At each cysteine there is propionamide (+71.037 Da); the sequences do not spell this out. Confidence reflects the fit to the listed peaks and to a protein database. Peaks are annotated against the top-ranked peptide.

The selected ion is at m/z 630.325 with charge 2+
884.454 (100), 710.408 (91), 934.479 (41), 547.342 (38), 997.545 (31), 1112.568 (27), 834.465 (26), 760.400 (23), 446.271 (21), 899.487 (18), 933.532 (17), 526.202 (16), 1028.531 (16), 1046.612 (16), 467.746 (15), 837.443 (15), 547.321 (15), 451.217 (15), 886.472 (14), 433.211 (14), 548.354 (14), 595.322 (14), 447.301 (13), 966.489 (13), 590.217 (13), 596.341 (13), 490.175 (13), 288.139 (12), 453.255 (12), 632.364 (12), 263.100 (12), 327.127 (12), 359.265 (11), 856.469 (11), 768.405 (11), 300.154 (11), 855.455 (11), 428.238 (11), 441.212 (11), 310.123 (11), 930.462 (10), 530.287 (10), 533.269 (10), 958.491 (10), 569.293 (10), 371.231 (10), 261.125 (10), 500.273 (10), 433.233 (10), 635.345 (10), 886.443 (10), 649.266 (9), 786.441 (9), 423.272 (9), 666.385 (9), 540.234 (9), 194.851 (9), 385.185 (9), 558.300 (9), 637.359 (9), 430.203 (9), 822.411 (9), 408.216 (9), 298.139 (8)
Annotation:
359.265 → y3
547.342 → y5
710.408 → y6
884.454 → y7
997.545 → y8
1112.568 → y9
263.100 → b2
451.217 → internal YTSV
Best match: FDICYTSVLK (prob. 99%)
Modified residues: only the fixed ones
Elemental formula: C58H90N12O17S
Monoisotopic mass: 1258.6268 Da
Intensity explained: 31%
Organism: Homo sapiens
Precursor neutral mass: 1258.635 Da
Peptide ends: one end was not made by the enzyme

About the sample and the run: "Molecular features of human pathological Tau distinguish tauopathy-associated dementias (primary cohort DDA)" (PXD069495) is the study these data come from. Sample organism: Homo sapiens. Recorded for this sample: material: cerebral cortex; clinical group: Alzheimer disease; extract: sarkosyl-insoluble fraction. Enzymatic digestion was performed using trypsin. Acquisition instrument: timsTOF Pro.